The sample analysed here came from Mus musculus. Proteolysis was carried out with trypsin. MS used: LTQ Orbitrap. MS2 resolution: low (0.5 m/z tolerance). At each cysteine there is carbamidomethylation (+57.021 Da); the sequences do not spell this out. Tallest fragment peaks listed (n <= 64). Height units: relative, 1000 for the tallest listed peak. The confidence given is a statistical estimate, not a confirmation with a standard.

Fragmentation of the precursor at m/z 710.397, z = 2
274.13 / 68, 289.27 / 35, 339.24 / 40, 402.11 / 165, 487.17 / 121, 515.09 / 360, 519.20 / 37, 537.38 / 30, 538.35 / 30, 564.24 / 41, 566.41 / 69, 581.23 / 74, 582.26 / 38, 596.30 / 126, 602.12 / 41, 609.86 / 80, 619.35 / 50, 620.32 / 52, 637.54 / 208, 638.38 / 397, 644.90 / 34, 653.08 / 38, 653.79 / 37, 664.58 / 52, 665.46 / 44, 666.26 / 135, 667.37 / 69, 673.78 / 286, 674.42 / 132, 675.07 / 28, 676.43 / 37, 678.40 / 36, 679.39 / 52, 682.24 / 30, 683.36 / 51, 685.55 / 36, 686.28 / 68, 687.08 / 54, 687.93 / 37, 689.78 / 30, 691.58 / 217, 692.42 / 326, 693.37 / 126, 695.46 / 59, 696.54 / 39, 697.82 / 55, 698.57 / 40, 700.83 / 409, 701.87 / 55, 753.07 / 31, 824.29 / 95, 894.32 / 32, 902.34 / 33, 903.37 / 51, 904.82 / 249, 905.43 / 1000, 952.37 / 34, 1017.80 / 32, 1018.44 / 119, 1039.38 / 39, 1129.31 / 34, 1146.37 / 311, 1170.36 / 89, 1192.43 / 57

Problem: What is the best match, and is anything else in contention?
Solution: {"LCQIPVLGASMPK[+6.0201]": 0.99}

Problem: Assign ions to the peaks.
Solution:
- b2, 274.13
- b3, 402.11
- a4, 487.17
- b4, 515.09
- y6, 596.30
- y12^2, 653.79
- b7, 824.29
- y9, 905.43
- b9, 952.37
- y10, 1018.44
- b10, 1039.38
- y11, 1146.37
- b11, 1170.36

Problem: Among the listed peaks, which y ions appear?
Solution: y6, y9, y10, y11 and y12.

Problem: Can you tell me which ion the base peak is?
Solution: That peak, m/z 905.43, is y9: the last 9 residues (PVLGASMPK), charge 1+.